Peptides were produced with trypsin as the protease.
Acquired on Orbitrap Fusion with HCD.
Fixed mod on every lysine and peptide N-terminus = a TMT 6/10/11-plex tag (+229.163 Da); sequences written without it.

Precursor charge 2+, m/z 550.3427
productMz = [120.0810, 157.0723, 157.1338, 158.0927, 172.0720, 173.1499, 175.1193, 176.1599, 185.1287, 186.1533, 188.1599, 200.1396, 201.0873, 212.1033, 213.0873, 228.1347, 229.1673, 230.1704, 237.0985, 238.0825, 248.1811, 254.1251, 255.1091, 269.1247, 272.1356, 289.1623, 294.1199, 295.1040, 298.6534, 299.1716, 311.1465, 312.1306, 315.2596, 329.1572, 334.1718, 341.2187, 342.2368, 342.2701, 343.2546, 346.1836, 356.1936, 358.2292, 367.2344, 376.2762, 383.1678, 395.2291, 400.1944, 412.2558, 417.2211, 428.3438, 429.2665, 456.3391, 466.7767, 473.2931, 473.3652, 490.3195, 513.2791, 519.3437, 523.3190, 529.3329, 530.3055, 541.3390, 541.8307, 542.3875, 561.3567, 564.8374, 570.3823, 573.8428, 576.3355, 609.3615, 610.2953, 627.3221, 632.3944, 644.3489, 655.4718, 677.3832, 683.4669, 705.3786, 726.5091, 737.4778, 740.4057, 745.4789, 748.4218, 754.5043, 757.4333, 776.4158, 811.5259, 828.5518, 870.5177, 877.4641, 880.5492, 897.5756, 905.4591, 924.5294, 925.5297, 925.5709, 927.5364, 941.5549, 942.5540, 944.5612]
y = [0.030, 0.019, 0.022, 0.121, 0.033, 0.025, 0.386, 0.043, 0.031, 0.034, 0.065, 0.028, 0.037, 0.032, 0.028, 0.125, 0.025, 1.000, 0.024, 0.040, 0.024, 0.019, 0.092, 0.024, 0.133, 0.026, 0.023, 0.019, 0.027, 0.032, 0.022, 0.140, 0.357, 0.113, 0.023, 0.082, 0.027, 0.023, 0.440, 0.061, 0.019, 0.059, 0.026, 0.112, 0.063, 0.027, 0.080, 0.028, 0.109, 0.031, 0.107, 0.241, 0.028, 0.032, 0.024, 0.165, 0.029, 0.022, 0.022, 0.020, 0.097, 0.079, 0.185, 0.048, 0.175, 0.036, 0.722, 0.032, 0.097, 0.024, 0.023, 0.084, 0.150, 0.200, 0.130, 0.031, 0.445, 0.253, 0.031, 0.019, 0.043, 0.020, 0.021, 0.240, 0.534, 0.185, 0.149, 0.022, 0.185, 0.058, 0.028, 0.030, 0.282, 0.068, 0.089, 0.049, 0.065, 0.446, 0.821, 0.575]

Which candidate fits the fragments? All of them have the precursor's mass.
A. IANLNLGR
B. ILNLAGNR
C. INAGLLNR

It's B: ILNLAGNR.

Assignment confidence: firm
Fragment ions: 157.1338 is int LA-CO, 158.0927 is y1-NH3+, 172.0720 is int GN, 175.1193 is y1+, 185.1287 is int LA, 200.1396 is int LN-CO, 228.1347 is int LN, 230.1704 is intact tag, 272.1356 is y2-NH3+, 289.1623 is y2+, 299.1716 is int NLA, 315.2596 is a1+, 329.1572 is y3-NH3+, 341.2187 is int LNL, 343.2546 is b1+, 346.1836 is y3+, 356.1936 is int NLAG, 400.1944 is y4-NH3+, 412.2558 is int LNLA, 417.2211 is y4+, 428.3438 is a2+, 456.3391 is b2+, 513.2791 is y5-NH3+, 530.3055 is y5+, 541.3390 is precursor-H2O++, 541.8307 is precursor-NH3++, 542.3875 is a3+, 570.3823 is b3+, 627.3221 is y6-NH3+, 644.3489 is y6+, 655.4718 is a4+, 683.4669 is b4+, 726.5091 is a5+, 737.4778 is b5-NH3+, 740.4057 is y7-NH3+, 754.5043 is b5+, 757.4333 is y7+, 811.5259 is b6+, 897.5756 is a7+, 925.5709 is b7+